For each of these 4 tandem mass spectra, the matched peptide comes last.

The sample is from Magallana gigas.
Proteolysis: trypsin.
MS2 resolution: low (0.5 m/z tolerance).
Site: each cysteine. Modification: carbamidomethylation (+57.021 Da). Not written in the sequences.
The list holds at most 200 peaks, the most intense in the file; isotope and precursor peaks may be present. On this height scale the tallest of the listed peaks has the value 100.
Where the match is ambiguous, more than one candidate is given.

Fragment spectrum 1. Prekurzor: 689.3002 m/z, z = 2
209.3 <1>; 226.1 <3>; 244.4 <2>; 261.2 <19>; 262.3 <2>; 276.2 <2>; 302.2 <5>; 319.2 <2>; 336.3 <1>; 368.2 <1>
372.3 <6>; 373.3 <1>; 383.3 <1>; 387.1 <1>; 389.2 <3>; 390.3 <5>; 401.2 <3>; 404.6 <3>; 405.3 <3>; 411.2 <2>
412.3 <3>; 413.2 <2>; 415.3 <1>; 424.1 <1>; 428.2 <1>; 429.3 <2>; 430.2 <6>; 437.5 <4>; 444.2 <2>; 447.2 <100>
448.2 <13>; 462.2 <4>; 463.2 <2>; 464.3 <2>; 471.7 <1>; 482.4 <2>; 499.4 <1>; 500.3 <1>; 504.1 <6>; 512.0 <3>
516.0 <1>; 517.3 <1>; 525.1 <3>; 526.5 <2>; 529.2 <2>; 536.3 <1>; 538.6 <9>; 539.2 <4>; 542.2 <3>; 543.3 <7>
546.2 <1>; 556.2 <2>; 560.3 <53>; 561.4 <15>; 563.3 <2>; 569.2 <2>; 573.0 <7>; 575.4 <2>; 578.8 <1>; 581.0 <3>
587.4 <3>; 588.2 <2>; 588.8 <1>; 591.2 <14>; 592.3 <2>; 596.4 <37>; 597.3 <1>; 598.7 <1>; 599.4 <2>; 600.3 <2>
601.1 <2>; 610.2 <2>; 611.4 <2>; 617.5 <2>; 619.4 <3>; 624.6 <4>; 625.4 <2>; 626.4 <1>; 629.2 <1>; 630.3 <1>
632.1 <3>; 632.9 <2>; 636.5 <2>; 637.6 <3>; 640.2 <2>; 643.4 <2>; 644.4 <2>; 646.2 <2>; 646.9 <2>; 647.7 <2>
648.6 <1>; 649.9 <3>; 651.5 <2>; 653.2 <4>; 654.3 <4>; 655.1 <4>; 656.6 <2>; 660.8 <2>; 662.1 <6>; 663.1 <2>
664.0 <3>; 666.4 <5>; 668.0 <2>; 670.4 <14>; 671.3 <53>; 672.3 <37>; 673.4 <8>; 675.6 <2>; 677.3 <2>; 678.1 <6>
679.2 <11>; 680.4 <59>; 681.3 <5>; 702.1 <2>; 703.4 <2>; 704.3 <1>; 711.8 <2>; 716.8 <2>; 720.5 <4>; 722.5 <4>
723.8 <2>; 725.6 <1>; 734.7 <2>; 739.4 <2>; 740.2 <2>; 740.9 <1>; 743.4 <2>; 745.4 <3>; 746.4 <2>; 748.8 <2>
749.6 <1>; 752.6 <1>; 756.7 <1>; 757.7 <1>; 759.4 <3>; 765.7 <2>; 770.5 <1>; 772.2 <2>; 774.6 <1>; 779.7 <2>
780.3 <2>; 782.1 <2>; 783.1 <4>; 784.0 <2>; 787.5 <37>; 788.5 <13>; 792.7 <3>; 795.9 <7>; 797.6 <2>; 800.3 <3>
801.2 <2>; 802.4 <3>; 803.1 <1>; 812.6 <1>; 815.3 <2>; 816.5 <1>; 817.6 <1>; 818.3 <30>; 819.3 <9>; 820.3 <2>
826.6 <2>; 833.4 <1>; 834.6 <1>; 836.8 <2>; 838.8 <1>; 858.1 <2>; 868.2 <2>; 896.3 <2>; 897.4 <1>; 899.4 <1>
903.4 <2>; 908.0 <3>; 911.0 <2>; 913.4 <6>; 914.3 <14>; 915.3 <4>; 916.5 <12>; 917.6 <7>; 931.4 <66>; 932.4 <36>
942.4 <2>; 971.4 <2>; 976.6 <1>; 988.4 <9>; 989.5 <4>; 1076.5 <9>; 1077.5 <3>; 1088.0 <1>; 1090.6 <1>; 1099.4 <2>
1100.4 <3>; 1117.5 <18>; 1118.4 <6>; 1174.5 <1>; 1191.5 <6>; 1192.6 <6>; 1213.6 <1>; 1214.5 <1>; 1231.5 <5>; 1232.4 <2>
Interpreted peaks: 447.2 -> y4 | 931.4 -> b8 | 680.4 -> p-H2O(2+) | 671.3 -> y6-NH3 | 560.3 -> y5 | 596.4 -> y10(2+) | 787.5 -> y7 | 932.4 -> b8 isotope | 818.3 -> b7 | 261.2 -> y2 | 1117.5 -> b10 | 561.4 -> y5 isotope | 670.4 -> y6-H2O | 914.3 -> b8-NH3 | 591.2 -> b5 | 448.2 -> y4 isotope | 788.5 -> y7 isotope | 916.5 -> y8 | 819.3 -> b7 isotope | 988.4 -> b9 | 1076.5 -> y9 | 538.6 -> y9(2+) | 917.6 -> y8 isotope | 543.3 -> y5-NH3 | 913.4 -> b8-H2O | 1191.5 -> y10 | 1118.4 -> b10 isotope | 430.2 -> y4-NH3 | 1192.6 -> y10 isotope | 1231.5 -> b11 | 390.3 -> y3 | 302.2 -> b3 | 989.5 -> b9 isotope | 462.2 -> b4 | 915.3 -> b8-NH3 isotope | 800.3 -> b7-H2O | 1077.5 -> y9 isotope | 1100.4 -> b10-NH3 | 592.3 -> b5 isotope | 444.2 -> b4-H2O | 971.4 -> b9-NH3 | 1099.4 -> b10-H2O | 801.2 -> b7-H2O isotope | 1232.4 -> b11 isotope
First choice: GEDCEVQIGENK, very high
Backbone bonds with an ion: 9 of 11 | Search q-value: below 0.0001

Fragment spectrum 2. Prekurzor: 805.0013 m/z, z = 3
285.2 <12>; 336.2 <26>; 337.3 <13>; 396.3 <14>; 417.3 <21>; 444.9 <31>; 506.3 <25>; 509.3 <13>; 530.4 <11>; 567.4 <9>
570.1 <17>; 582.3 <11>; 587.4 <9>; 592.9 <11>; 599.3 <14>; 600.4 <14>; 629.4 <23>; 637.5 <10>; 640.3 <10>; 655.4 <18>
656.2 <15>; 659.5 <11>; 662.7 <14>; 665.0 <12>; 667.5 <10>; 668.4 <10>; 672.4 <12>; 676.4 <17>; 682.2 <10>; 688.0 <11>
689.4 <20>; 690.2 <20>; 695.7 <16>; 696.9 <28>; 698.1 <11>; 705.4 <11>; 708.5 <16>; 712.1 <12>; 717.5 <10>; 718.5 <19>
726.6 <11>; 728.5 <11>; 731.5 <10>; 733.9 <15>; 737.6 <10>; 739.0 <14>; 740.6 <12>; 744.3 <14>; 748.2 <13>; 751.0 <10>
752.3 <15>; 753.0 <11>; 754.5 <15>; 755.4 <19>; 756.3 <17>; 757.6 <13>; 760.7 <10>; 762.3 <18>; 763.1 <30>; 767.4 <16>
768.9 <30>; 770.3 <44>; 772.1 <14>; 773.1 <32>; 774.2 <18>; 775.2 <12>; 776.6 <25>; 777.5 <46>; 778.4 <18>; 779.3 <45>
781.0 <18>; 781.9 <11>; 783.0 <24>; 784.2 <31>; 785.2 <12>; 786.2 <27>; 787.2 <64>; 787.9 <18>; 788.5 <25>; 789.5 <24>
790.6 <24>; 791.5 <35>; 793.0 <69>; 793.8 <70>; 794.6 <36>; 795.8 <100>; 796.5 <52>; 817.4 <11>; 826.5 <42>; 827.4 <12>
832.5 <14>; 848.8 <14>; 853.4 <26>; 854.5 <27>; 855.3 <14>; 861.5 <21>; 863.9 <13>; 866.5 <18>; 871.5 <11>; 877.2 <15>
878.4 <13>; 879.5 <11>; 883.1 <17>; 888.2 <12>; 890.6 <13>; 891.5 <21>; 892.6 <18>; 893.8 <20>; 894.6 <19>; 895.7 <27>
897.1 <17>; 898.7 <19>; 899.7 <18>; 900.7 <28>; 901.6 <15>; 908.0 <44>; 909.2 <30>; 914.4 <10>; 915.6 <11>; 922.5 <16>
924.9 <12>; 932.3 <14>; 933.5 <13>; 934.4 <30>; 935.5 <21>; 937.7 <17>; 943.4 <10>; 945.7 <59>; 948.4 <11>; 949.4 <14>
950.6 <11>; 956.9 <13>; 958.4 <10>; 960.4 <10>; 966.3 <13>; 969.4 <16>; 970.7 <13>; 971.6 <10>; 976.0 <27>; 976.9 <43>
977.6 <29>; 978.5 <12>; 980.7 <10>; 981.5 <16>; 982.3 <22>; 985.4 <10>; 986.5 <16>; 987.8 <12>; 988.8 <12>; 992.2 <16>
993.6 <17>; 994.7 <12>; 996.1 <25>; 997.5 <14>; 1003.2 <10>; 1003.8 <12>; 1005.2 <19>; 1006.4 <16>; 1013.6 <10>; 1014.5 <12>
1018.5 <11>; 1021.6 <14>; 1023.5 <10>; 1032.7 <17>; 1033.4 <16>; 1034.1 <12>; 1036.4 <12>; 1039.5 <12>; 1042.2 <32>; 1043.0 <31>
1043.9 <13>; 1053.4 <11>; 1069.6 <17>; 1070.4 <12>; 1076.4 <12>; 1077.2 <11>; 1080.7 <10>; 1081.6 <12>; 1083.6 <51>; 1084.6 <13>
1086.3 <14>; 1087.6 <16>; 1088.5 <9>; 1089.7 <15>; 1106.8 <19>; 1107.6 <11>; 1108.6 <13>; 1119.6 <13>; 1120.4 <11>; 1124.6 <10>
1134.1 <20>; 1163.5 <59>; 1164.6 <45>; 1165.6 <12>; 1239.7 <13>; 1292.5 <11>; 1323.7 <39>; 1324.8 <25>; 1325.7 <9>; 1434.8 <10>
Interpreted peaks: 908.0 -> y15(2+) | 826.5 -> y14(2+) | 1042.2 -> y18(2+) | 696.9 -> y12(2+) | 861.5 -> b8 | 1069.6 -> b19(2+) | 922.5 -> b17(2+) | 599.3 -> b6 | 1108.6 -> b10 | 871.5 -> y7 | 1018.5 -> y8 | 958.4 -> y16(2+)
First choice: EISPATYVCSGETM(ox)DGEMYEK, high
Backbone bonds with an ion: 11 of 20 | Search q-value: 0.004

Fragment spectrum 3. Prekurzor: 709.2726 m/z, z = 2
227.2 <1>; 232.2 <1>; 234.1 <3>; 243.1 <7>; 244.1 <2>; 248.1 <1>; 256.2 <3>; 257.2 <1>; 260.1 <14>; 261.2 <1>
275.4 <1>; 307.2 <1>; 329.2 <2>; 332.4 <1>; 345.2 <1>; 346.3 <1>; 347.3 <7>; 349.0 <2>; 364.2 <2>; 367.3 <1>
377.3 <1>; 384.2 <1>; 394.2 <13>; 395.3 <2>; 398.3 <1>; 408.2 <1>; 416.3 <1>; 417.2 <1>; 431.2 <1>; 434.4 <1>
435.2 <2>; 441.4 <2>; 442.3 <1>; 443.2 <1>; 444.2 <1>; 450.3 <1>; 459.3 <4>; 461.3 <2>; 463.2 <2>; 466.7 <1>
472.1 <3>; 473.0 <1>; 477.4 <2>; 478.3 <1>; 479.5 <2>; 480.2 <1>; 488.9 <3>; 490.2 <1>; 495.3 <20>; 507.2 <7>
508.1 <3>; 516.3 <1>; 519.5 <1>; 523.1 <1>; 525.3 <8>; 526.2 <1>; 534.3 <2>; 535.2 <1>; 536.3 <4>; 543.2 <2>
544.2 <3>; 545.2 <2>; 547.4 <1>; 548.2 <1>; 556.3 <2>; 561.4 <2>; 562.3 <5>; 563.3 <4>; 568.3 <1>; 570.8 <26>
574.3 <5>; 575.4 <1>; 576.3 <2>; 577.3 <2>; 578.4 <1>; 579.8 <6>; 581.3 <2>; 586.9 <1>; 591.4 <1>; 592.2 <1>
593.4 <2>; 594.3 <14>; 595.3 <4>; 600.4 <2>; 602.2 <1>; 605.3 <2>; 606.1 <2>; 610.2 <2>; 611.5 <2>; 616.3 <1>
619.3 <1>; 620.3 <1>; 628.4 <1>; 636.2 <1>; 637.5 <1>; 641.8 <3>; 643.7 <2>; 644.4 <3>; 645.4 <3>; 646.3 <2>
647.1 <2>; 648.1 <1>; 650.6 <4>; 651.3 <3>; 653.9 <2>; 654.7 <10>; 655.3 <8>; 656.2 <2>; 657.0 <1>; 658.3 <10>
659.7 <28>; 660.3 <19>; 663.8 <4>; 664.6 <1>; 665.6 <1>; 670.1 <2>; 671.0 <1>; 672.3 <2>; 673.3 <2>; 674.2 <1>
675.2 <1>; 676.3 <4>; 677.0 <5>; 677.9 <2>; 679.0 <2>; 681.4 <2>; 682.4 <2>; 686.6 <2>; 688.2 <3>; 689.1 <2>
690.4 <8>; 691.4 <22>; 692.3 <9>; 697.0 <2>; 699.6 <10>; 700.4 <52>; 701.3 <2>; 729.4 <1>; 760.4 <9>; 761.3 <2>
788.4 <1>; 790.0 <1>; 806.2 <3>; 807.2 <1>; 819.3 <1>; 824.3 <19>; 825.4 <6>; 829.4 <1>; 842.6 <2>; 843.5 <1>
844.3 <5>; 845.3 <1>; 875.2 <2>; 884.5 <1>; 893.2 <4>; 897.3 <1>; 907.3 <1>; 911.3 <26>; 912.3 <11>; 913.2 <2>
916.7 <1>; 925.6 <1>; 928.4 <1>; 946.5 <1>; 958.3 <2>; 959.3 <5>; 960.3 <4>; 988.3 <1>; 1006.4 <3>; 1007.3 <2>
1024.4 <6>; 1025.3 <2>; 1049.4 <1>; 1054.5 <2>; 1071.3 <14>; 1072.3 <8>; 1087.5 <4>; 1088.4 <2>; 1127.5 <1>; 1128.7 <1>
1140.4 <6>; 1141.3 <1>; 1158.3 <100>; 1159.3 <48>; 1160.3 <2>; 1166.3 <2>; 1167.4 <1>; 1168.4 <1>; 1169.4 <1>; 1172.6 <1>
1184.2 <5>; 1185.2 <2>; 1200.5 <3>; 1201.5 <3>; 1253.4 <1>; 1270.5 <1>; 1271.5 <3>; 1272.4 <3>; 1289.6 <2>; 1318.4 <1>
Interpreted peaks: 1158.3 -> y10 | 700.4 -> p-H2O(2+) | 1159.3 -> y10 isotope | 659.7 -> y11(2+) | 911.3 -> b8 or y8 | 570.8 -> y10-H2O(2+) | 691.4 -> y6-H2O or b6-H2O | 824.3 -> y7 or b7 | 1071.3 -> y9 | 594.3 -> y5 or b5 | 260.1 -> b2 | 394.2 -> y3 | 1072.3 -> y9 isotope | 347.3 -> b3 | 1140.4 -> y10-H2O | 1024.4 -> b9 | 234.1 -> y2 | 1271.5 -> b11 | 1006.4 -> b9-H2O | 1272.4 -> b11 isotope | 1054.5 -> y9-NH3 | 1166.3 -> b10-H2O | 1007.3 -> b9-H2O isotope | 395.3 -> y3 isotope | 1025.3 -> b9 isotope | 1167.4 -> b10-H2O isotope | 1141.3 -> y10-H2O isotope
First choice: VCSCSDDSLCSK, very high
Backbone bonds with an ion: 6 of 11 | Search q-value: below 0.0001

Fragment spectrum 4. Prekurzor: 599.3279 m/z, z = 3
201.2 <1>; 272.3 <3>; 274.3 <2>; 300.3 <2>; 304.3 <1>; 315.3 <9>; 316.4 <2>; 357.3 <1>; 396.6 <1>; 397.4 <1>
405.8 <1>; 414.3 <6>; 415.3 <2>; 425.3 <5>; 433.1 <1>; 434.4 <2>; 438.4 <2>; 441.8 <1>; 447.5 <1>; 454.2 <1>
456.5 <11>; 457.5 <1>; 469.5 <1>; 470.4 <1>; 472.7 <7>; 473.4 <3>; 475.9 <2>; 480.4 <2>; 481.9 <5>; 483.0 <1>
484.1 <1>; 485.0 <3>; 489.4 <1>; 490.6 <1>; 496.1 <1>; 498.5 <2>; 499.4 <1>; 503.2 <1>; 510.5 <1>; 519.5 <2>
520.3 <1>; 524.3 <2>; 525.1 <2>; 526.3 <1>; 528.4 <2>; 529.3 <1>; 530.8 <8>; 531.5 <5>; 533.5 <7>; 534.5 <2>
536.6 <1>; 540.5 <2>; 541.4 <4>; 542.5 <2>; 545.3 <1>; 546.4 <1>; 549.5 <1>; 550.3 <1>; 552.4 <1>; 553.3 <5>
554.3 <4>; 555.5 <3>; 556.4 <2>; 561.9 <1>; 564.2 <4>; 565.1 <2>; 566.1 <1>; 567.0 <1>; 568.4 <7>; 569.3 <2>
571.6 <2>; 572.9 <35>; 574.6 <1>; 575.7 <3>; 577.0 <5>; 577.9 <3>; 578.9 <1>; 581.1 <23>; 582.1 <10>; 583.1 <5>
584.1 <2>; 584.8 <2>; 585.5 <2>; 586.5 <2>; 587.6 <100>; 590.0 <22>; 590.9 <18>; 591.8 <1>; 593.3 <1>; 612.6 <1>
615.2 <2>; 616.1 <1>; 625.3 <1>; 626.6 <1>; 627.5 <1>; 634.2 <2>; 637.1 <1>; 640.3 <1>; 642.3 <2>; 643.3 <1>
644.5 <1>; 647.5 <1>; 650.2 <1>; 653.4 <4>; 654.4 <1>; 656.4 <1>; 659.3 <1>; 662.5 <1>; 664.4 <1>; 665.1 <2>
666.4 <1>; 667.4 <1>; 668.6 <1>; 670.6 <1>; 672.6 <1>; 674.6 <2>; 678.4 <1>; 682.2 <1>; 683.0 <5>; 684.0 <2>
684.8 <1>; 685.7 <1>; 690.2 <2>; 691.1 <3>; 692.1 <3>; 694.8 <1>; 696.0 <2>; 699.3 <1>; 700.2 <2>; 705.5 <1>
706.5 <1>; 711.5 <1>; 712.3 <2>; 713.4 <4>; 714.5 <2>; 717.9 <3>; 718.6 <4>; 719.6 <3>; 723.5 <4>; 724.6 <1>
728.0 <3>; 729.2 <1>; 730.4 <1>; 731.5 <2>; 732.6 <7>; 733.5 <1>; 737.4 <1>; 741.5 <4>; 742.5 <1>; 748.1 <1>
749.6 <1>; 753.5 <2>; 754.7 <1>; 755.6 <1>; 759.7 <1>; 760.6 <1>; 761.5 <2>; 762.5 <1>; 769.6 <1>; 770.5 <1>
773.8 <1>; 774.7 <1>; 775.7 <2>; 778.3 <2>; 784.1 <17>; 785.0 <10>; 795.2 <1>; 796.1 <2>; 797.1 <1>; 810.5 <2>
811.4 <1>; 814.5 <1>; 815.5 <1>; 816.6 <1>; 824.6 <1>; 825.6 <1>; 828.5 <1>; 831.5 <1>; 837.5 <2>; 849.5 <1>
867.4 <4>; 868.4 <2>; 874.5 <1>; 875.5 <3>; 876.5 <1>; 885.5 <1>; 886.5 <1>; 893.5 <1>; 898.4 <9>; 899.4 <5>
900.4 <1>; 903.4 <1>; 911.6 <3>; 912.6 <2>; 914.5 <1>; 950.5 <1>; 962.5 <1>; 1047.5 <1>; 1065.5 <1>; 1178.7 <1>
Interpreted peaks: 590.0 -> b11-H2O(2+) | 784.1 -> y14(2+) | 456.5 -> y8(2+) | 315.3 -> y3 | 414.3 -> y4 | 723.5 -> b6-H2O | 713.4 -> y6 | 728.0 -> y13(2+) | 692.1 -> b12(2+) | 911.6 -> y8 | 485.0 -> y9(2+) | 415.3 -> y4 isotope | 714.5 -> y6 isotope | 912.6 -> y8 isotope | 724.6 -> b6-H2O isotope
First choice: EVIRDQSGPTIWVPAK, very high
Backbone bonds with an ion: 7 of 15 | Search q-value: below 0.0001